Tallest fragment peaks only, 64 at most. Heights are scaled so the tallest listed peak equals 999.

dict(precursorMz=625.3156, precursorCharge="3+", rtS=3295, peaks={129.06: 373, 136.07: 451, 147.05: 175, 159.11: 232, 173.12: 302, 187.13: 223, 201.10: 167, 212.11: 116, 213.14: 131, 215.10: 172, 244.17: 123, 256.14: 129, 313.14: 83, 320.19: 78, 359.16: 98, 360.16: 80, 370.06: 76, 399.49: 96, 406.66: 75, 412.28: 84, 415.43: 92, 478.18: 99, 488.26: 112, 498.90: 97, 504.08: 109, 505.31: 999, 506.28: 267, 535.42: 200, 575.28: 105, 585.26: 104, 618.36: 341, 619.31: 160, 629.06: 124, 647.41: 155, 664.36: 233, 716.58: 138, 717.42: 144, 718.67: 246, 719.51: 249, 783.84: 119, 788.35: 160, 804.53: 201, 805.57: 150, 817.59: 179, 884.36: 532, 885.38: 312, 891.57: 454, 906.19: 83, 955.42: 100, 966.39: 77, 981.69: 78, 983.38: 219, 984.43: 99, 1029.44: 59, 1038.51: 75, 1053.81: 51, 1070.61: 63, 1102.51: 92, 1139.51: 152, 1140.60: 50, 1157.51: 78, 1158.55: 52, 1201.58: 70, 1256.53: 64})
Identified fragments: 147.05: y1, 505.31: y4, 618.36: y5, 717.42: y6, 359.16: y6(2+), 804.53: y7, 891.57: y8, 535.42: b4, 664.36: b5, 884.36: b7, 983.38: b8, 1070.61: b9, 1157.51: b10, 1256.53: b11, 629.06: b11(2+), 129.06: y1-H2O, 488.26: y4-NH3, 966.39: b8-NH3, 1139.51: b10-H2O, 136.07: imm Y, 506.28: y4+i, 619.31: y5+i, 885.38: b7+i, 984.43: b8+i, 1140.60: b10-H2O+i, 1158.55: b10+i
Proposed peptide: KYQDEYGVSSVIPNFK - secure, 99%
Formula: C86H128N20O27 | Backbone bonds with an ion: 9 of 15 | Protein: E3 ubiquitin-protein ligase RNF138 (Rnf138, Q9CQE0) | Location: 107-122 | Neutral mass: 1872.925 Da | Residues the ladder does not order: K1-D4, Y6-G7, P13-F15

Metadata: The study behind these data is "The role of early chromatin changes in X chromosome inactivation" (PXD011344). The sample was sourced from Mus musculus. The protein sample was treated with trypsin for digestion. MS instrument: Orbitrap Fusion | fragmentation: HCD. The fragment scans are low resolution (about ±0.5 m/z).